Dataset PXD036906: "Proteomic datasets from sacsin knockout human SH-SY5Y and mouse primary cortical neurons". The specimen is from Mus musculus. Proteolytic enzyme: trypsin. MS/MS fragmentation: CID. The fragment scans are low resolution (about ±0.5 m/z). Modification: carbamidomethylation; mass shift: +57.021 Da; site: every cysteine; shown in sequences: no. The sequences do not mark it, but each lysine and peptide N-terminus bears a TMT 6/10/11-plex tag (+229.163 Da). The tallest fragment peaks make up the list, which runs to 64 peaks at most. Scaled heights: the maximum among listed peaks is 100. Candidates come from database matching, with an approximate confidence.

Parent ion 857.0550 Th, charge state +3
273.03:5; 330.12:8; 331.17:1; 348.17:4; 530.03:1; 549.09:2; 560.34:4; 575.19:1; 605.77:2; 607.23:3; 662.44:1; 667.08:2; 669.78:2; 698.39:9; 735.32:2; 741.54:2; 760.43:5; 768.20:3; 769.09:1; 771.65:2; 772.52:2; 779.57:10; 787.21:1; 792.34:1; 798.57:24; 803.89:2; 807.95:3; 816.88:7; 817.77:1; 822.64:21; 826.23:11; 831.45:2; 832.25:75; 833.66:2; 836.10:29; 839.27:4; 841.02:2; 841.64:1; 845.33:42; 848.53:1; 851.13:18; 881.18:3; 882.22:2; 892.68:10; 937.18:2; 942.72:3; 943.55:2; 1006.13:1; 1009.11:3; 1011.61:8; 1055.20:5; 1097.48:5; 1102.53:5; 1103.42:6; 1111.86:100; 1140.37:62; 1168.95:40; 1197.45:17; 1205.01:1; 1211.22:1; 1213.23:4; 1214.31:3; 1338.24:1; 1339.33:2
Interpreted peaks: 348.17 = y5 | 816.88 = y16++ | 822.64 = b5 | 1097.48 = b7 +DC | 698.39 = b10++ +LQG | 836.10 = b12++ +FQ | 892.68 = b13++ +L | 1011.61 = b15++ +TH | 1055.20 = b16++ +S | 1111.86 = b17++ +L | 1140.37 = b18++ +G | 1168.95 = b19++ +G | 1197.45 = b20++ +G | 330.12 = y5-H2O | 807.95 = y16-H2O++ | 1102.53 = b17-H2O++ | 851.13 = parent-H2O+++
Top candidate: ESESCDCLQGFQLTHSLGGGTG
How sure: secure, 99%
Not ruled out: -
Mods: only the fixed ones | Chemical formula: C102[13C]4H166N29[15N]O40S2 | Calculated mass: 2568.1424 Da | Explained intensity: 58% | Backbone bonds with an ion: 12 of 21 | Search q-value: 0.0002 | Measured neutral mass: 2568.143 Da | Order not shown by the fragments: E1-C5, L8-G10, F11-Q12, T14-H15, T21-G22